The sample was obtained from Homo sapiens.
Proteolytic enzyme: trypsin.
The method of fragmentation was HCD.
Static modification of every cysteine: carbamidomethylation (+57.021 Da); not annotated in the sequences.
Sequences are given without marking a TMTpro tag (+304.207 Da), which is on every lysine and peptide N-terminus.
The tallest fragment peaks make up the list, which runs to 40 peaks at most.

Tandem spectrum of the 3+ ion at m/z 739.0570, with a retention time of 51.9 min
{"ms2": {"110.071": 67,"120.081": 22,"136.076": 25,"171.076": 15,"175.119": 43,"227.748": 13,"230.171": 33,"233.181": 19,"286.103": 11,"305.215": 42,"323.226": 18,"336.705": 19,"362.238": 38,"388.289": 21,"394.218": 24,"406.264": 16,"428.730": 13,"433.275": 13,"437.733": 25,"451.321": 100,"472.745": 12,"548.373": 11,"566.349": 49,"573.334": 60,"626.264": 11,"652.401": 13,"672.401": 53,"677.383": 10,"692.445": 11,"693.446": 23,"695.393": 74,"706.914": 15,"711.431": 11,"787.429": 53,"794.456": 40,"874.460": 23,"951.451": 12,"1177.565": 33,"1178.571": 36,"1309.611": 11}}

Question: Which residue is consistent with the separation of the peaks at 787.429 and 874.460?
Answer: With a residue mass of 87.032, serine (S) matches the gap of 87.031.

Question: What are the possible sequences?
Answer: GPNVDSSTDMLVEDK
Posterior probability: 90%

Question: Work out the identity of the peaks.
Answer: 305.215 cleaved tag, 362.238 b1, 451.321 y1, 566.349 y2, 573.334 b3, 672.401 b4, 677.383 y3-H2O, 695.393 y3, 787.429 b5, 794.456 y4, 874.460 b6, 1177.565 b9, 1178.571 b9 M+1

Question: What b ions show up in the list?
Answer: b1, b3, b4, b5, b6 and b9.

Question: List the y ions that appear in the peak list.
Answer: y1, y2, y3 and y4.